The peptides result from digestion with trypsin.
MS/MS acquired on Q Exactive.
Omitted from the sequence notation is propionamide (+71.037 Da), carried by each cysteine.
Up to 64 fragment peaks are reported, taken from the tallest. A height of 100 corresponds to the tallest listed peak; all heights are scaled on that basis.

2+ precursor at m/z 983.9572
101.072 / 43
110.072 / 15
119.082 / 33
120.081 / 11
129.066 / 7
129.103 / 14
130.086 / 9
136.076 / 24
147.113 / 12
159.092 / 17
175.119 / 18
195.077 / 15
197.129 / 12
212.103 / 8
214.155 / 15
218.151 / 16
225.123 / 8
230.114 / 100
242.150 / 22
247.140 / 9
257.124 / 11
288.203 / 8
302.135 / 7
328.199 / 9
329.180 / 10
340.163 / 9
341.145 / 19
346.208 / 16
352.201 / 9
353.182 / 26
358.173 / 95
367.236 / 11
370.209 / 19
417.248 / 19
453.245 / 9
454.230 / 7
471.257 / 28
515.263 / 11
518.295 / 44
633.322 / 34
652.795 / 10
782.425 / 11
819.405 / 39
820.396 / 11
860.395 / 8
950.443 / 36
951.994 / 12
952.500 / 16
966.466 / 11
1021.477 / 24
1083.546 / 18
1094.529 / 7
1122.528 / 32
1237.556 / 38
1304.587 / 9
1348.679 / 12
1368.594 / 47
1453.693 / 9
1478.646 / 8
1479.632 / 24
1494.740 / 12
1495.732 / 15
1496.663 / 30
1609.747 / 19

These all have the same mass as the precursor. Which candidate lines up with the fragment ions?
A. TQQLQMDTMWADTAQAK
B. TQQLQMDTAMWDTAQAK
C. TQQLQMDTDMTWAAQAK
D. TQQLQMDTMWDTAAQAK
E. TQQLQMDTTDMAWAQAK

B, which is TQQLQMDTAMWDTAQAK.

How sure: confident
Annotation:
| m/z | ion |
|---|---|
| 230.11 | b2 |
| 358.17 | b3 |
| 1368.59 | y12 |
| 518.30 | y5 |
| 101.07 | imm. Q |
| 819.41 | y7 |
| 1237.56 | y11 |
| 950.44 | y8 |
| 633.32 | y6 |
| 1122.53 | y10 |
| 1496.66 | y13 |
| 471.26 | b4 |
| 1021.48 | y9 |
| 1479.63 | y13-NH3 |
| 242.15 | int. QL |
| 417.25 | y4 |
| 1609.75 | y14 |
| 370.21 | int. QQL |
| 341.15 | b3-NH3 |
| 159.09 | imm. W |
| 218.15 | y2 |
| 346.21 | y3 |
| 214.16 | int. QL-CO |
| 129.10 | y1-H2O |
| 147.11 | y1 |
| 257.12 | int. QQ |
| 329.18 | y3-NH3 |
| 328.20 | y3-H2O |
| 453.25 | b4-H2O |
| 130.09 | y1-NH3 |
| 340.16 | b3-H2O |
| 1478.65 | y13-H2O |
| 212.10 | b2-H2O |
| 860.40 | y15-H2O++ |
| 454.23 | b4-NH3 |